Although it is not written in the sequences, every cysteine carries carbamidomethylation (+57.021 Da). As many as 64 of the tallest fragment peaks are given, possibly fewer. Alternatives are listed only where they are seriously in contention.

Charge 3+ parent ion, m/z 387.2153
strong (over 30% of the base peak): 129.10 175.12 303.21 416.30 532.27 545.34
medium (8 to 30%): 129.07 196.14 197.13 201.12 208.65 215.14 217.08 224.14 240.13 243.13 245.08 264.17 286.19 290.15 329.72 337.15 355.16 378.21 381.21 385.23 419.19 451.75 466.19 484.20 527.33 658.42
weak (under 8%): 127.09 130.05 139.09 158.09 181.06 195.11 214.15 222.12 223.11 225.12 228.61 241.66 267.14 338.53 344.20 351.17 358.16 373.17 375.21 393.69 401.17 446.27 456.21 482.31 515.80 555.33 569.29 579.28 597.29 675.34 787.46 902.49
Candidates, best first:
1. EKDELELRK, toss-up, 45%
2. KEDELELRK, long shot, 30%
The peaks leave doubt about the order of one residue pair.
Measured neutral mass: 1158.624 Da
Peak annotations (best match): 129.10: y1-18, 208.65: y3^2, 215.14: int(EL-28), 217.08: int(DE-28), 225.12: int(EL-18), 240.13: b2-18, 243.13: int(EL), 245.08: int(DE), 264.17: y4-18^2, 286.19: y2-17, 303.21: y2, 329.72: y5^2, 344.20: y8^3, 355.16: b3-18, 358.16: int(DEL), 373.17: b3, 381.21: precursor-18^3, 385.23: y6-18^2, 416.30: y3, 451.75: y7^2, 484.20: b4-18, 515.80: y8^2, 527.33: y4-18, 545.34: y4, 597.29: b5-18, 658.42: y5, 787.46: y6, 902.49: y7

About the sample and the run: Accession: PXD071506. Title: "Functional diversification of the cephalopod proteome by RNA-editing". The study covers Homo sapiens and Doryteuthis pealeii. Multi-protease digestion for abundance proteomics, phosphopeptide enrichment, and solvent-shift protein stability assays; LC-MS/MS on an Orbitrap Exploris 480. Digestion enzyme: trypsin. Setup: Orbitrap Exploris 480, HCD.